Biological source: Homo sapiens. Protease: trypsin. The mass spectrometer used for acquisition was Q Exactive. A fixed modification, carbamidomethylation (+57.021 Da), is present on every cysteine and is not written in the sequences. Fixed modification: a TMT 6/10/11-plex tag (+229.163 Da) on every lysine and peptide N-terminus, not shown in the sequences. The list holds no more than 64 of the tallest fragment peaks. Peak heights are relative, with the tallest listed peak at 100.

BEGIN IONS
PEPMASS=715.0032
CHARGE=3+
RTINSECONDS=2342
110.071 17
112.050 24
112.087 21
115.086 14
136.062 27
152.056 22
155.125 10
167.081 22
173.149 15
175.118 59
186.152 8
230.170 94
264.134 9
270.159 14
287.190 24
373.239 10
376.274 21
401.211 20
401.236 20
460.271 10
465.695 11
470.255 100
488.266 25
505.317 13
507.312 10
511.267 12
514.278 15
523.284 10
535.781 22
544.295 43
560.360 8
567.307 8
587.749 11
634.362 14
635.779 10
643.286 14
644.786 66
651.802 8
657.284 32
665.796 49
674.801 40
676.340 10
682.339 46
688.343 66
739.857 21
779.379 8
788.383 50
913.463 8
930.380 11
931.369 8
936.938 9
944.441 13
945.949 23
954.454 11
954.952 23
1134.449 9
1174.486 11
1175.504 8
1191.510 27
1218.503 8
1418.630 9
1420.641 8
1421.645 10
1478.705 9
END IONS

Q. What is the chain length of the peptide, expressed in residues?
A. It contains 15 residues.

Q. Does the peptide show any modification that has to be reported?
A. Yes. To report: phosphorylation on S3.

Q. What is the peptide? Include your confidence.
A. GNS[+79.9663]PPSSGEACREEK [95%]

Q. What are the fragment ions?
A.
376.274  y1 +K
505.317  y2 +E
634.362  y3 +E
511.267  y6++ +ACR
1478.705  y11
739.857  y11++
788.383  y12++ +P
287.190  b1 +G
401.236  b2 +N
779.379  y12-H2O++
470.255  b3-H3PO4
567.307  b4-H3PO4
373.239  a2
682.339  precursor-H3PO4+++
112.087  imm R-NH3
230.170  tag ion

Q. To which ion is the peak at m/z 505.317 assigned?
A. It is y2 at m/z 505.317: the last 2 residues (EK), charge 1+.

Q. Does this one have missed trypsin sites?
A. Missed sites: 1, after R12.

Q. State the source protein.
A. N-alpha-acetyltransferase 10 (NAA10, P41227), residues 184 to 198.